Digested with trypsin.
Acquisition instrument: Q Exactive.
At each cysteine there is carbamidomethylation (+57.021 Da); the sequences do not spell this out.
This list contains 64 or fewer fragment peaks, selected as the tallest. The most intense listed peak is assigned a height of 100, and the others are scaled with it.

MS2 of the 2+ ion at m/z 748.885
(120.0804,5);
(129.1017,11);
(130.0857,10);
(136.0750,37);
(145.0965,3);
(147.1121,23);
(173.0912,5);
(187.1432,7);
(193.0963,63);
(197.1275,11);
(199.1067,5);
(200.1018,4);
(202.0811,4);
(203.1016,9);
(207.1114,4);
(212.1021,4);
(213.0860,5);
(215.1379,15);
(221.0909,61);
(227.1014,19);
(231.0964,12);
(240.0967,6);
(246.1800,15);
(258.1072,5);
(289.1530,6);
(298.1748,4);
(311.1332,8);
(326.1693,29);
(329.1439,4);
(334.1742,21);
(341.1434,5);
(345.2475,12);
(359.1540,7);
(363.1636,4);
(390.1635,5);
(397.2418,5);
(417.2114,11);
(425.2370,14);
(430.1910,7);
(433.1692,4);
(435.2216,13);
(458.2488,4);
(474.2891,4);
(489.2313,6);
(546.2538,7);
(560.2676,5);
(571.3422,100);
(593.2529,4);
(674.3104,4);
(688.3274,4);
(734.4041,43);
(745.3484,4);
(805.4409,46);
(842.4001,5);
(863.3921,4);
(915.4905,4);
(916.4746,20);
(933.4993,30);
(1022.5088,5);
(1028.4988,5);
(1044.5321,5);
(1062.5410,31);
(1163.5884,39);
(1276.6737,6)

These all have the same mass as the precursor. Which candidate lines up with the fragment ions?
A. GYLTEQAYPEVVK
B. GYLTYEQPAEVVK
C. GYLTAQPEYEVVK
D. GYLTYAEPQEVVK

Best fit: A
Totals of matched b and y ions: 14 for A, 10 for B, 10 for C and 10 for D.

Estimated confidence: almost certain, 99%
Fragment annotation: y1-H2O+ = 129.1017 | y1-NH3+ = 130.0857 | Imm-Y = 136.0750 | y1+ = 147.1121 | int(LT-CO) = 187.1432 | a2+ = 193.0963 | int(LT-H2O) = 197.1275 | int(PE-CO) = 199.1067 | int(QA) = 200.1018 | int(TE-CO) = 203.1016 | int(TE-H2O) = 213.0860 | int(LT) = 215.1379 | b2+ = 221.0909 | int(PE) = 227.1014 | int(TE) = 231.0964 | int(EQ-H2O) = 240.0967 | y2+ = 246.1800 | int(EQ) = 258.1072 | int(EQA-H2O) = 311.1332 | int(PEV) = 326.1693 | int(EQA) = 329.1439 | b3+ = 334.1742 | int(TEQ-H2O) = 341.1434 | y3+ = 345.2475 | int(TEQ) = 359.1540 | int(QAY) = 363.1636 | int(YPE) = 390.1635 | b4-H2O+ = 417.2114 | int(PEVV) = 425.2370 | int(TEQA) = 430.1910 | b4+ = 435.2216 | y8-H2O++ = 458.2488 | y4+ = 474.2891 | int(YPEV) = 489.2313 | b5-H2O+ = 546.2538 | y5+ = 571.3422 | b6-H2O+ = 674.3104 | y6+ = 734.4041 | b7-H2O+ = 745.3484 | y7+ = 805.4409 | y8-H2O+ = 915.4905 | y8-NH3+ = 916.4746 | y8+ = 933.4993 | y9-H2O+ = 1044.5321 | y9+ = 1062.5410 | y10+ = 1163.5884 | y11+ = 1276.6737